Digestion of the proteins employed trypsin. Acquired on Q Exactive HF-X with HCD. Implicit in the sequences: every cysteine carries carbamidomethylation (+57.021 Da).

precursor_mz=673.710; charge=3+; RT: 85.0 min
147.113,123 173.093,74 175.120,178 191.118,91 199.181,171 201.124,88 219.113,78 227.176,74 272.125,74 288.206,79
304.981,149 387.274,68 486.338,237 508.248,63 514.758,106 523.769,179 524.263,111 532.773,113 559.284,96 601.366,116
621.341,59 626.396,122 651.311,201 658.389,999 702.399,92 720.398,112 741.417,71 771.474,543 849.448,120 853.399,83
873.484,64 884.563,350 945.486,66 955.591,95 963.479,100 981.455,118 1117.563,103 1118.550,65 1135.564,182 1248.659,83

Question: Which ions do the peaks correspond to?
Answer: [(175.12, "y(1)"), (288.21, "y(2)"), (387.27, "y(3)"), (486.34, "y(4)"), (601.37, "y(5)"), (658.39, "y(6)"), (771.47, "y(7)"), (884.56, "y(8)"), (955.59, "y(9)"), (508.25, "b(5)"), (621.34, "b(6)"), (720.40, "b(7)"), (849.45, "b(8)"), (963.48, "b(9)"), (532.77, "b(10)²⁺"), (1135.56, "b(11)"), (1248.66, "b(12)"), (702.40, "b(7)-H2O"), (945.49, "b(9)-H2O"), (523.77, "b(10)-H2O²⁺"), (524.26, "b(10)-NH3²⁺"), (1117.56, "b(11)-H2O"), (1118.55, "b(11)-NH3"), (559.28, "b(11)-H2O²⁺"), (173.09, "a(2)"), (199.18, "LL-CO internal"), (227.18, "LL internal"), (272.13, "GDV internal")]

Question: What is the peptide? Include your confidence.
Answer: EAIGHIVENTALLGDVVLR (0.99)

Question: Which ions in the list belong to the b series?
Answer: b5, b6, b7, b8, b9, b10, b11 and b12.

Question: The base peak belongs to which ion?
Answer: It is y(6) at m/z 658.389: the last 6 residues (GDVVLR), charge 1+.

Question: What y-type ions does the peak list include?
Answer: y1, y2, y3, y4, y5, y6, y7, y8 and y9.